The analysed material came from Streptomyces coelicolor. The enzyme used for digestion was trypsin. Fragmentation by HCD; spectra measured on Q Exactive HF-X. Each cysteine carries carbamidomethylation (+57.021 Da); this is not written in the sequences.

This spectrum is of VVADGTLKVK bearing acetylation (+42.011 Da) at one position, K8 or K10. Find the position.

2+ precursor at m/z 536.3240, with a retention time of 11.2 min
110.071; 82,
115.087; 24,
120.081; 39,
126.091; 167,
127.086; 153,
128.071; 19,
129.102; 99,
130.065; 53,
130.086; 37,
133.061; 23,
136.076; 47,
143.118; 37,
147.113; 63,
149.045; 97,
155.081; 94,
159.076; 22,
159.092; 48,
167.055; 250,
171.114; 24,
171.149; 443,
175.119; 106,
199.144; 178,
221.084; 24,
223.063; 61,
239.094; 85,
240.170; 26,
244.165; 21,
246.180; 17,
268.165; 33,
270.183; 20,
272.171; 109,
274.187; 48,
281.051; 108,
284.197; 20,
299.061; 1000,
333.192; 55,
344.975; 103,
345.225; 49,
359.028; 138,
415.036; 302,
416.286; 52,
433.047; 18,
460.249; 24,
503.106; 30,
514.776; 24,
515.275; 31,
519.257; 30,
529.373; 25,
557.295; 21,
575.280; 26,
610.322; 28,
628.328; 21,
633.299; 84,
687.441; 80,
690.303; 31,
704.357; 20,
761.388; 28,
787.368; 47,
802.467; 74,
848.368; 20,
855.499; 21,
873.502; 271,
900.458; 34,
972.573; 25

With the modification at K8, the peptide reads VVADGTLK(+42.01)VK. Judged by y1 at 147.113 and y2 at 246.180, the fit is to K8 and not to K10.

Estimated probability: 99%
Peak identities: y1 (147.113), y2 (246.180), y3 (416.286), y4 (529.373), y6 (687.441), y7 (802.467), y8 (873.502), y9 (972.573), b2 (199.144), b3 (270.183), y1-H2O (129.102), y1-NH3 (130.086), y8-H2O (855.499), a2 (171.149), imm(K(ac)-NH3) (126.091), imm(K(ac)) (143.118)